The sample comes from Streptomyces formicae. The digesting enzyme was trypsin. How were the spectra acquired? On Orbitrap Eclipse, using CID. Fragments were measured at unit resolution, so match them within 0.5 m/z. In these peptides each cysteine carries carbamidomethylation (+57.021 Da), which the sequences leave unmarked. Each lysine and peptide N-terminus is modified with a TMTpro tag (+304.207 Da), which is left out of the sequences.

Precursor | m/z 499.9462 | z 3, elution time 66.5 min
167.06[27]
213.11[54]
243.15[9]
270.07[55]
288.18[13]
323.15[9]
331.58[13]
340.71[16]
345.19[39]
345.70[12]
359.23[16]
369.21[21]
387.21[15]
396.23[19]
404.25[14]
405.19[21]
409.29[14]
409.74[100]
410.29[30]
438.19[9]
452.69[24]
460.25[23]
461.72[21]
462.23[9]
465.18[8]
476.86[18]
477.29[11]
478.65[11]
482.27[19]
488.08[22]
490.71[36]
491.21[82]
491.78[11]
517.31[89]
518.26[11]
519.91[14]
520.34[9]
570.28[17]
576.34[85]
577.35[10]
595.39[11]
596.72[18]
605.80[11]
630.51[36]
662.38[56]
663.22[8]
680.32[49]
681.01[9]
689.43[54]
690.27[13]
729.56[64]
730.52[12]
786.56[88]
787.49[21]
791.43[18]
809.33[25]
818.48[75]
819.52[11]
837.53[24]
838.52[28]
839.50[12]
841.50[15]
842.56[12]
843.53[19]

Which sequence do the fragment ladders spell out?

The precursor has m/z 499.9462 and charge 3+, which gives a neutral mass of 1496.817 Da.

The y-ion series, read from the C-terminus, with a start of 19.018 (water plus a proton):
y2 288.18: +269.16 = tentatively L/I + R, order unknown
y3 359.23: +71.05 = A
y4 460.25: +101.02 = T
y5 517.31: +57.06 = G
y6 680.32: +163.01 = Y
y7 809.33: +129.01 = E
The whole peptide (MH+) lies 688.49 above the last y ion, matching an unread stretch

The b ions, taken from the N-terminus, build up from a proton (1.007):
b2 477.29: +476.28 = tentatively A + T, or D + G, after taking off the terminal +304.21, order unknown
b3 576.34: +99.05 = V
b4 689.43: +113.09 = L/I
b5 818.48: +129.05 = E

That gives [476.28]VLEYGTA[269.16]; these steps do not settle the rest. Mass does not tell L from I, so L stands for either.

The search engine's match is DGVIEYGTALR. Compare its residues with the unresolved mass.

476.28: [TMTpro]-DG, 476.256 by calculation
269.16: LR, 269.185 by calculation
Calculated mass 1496.816 Da; observed 1496.817 Da.

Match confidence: 0.99
Explained peaks: 288.18 y2; 359.23 y3; 460.25 y4; 517.31 y5; 680.32 y6; 340.71 y6(2+); 809.33 y7; 405.19 y7(2+); 461.72 y8(2+); 477.29 b2; 576.34 b3; 689.43 b4; 818.48 b5; 409.74 b5(2+); 491.21 b6(2+); 519.91 b7(2+); 570.28 b8(2+); 605.80 b9(2+); 662.38 b10(2+); 518.26 y5 isotope; 577.35 b3 isotope; 690.27 b4 isotope; 819.52 b5 isotope